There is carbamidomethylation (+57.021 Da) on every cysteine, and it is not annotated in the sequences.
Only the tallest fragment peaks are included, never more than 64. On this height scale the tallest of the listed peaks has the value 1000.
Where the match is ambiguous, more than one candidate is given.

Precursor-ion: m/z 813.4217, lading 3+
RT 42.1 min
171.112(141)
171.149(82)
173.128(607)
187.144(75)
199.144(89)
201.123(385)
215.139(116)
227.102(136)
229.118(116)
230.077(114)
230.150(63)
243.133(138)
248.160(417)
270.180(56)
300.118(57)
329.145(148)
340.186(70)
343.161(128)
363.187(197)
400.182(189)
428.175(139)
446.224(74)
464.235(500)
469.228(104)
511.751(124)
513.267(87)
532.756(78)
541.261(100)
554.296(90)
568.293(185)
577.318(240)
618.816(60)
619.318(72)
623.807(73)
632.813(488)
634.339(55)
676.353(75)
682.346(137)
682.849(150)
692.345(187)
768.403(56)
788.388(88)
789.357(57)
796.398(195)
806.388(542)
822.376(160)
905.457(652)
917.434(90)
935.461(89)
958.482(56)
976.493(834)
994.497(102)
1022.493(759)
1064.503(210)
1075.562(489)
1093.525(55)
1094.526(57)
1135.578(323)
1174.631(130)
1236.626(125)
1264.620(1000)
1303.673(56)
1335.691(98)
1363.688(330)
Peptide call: SLFERYPEIEVVAVNDITDTK (prob. 0.99)
Elemental formula: C109H172N26O37 | Mass error: +2.3 ppm | Explained intensity: 88% | Cleavages seen: 14 of 20 | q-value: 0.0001 | Organism: Coprothermobacter proteolyticus | Observed mass: 2437.243 Da | Residues whose order the peaks leave open: S1-L2, F3-Y6, P7-E8, T20-K21
Peak assignments:
ion	m/z
y2	248.160
y3	363.187
y4	464.235
y5	577.318
y6	692.345
y7	806.388
y8	905.457
y9	976.493
y10	1075.562
y11	1174.631
y12	1303.673
b2	201.123
b6	796.398
b8	1022.493
b8++	511.751
b9	1135.578
b9++	568.293
b10	1264.620
b10++	632.813
b11	1363.688
b11++	682.346
y2-H2O	230.150
y4-H2O	446.224
y7-NH3	789.357
y9-H2O	958.482
b10-H2O++	623.807
a2	173.128
a6	768.403
a8	994.497
a10	1236.626
a11	1335.691
internal VA	171.112
internal VV-CO	171.149
internal IT-CO	187.144
internal VV	199.144
internal IT	215.139
internal PE	227.102
internal EV	229.118
internal ND	230.077
internal EI	243.133
internal VVA	270.180
internal VND	329.145
internal PEI	340.186
internal NDI	343.161
internal AVND	400.182
internal PEIE	469.228
b11++ isotope	682.849

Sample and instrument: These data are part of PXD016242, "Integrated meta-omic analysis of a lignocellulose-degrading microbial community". A cellulose-degrading, methane-producing microbial consortium (SEM1b) enriched from a biogas reactor was grown on spruce cellulose and sampled over its life cycle at eight time points in triplicate flasks. Metaproteomics, with metatranscriptomics and metabolomics, was used to estimate absolute protein and RNA levels and protein-to-RNA ratios per population over time. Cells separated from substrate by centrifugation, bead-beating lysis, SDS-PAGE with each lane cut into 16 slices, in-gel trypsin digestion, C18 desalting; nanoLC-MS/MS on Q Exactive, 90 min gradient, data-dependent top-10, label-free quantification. For digestion, trypsin was used. Instrument: Q Exactive (fragmentation by HCD).